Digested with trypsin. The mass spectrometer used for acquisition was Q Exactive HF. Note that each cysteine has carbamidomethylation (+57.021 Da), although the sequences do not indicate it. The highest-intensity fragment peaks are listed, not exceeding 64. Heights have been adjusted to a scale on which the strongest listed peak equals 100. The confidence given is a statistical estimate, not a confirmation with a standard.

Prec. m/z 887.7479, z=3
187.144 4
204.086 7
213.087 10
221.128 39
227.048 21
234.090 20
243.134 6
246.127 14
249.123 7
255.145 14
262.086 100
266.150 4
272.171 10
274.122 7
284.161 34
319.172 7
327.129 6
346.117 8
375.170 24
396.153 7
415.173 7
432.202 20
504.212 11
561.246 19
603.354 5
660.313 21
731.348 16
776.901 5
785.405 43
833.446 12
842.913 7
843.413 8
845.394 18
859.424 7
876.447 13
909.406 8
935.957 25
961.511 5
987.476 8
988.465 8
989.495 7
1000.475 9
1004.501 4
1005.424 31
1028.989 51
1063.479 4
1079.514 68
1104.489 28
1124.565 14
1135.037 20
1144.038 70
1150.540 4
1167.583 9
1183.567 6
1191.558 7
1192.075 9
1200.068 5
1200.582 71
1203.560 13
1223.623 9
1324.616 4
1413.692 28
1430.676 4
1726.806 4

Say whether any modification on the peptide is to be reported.
No, nothing to report.

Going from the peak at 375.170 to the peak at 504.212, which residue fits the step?
The interval measures 129.042 and matches glutamate (E), residue mass 129.043.

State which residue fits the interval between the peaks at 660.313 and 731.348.
The gap amounts to 71.035; the matching residue is alanine (A) at residue mass 71.037.

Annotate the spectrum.
* 272.171 = y2 +PR
* 432.202 = y3 +C
* 561.246 = y4 +E
* 660.313 = y5 +V
* 731.348 = y6 +A
* 845.394 = y7 +N
* 1005.424 = y8 +C
* 1104.489 = y9 +V
* 1203.560 = y10 +V
* 1413.692 = y12 +PI
* 785.405 = y13^2 +R
* 842.913 = y14^2 +D
* 935.957 = y15^2 +W
* 1000.475 = y16^2 +E
* 1028.989 = y17^2 +G
* 1079.514 = y18^2 +T
* 1144.038 = y19^2 +E
* 1200.582 = y20^2 +L
* 262.086 = b2 +TC
* 375.170 = b3 +L
* 504.212 = b4 +E
* 255.145 = y2-NH3
* 415.173 = y3-NH3
* 1135.037 = y19-H2O^2
* 234.090 = a2
* 243.134 = int LE
* 246.127 = int CL-CO
* 274.122 = int CL
* 346.117 = int CNA
* 843.413 = y14^2+i

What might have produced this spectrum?
TCLETGEWDRPIVVCNAVECPR
How sure: confident

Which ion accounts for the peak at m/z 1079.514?
It is y18^2 at m/z 1079.514: the last 18 residues (TGEWDRPIVVCNAVECPR), charge 2+.

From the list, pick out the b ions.
b2, b3 and b4.

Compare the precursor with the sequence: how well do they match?
Error +2.8 ppm vs. calculated m/z 887.7455.

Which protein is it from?
Sushi, von Willebrand factor type A, EGF and pentraxin domain-containing protein 1 (DPMN_082738, A0A9D3Y9T2), residues 2363 to 2384 (not unique: other genes encoding it, 1).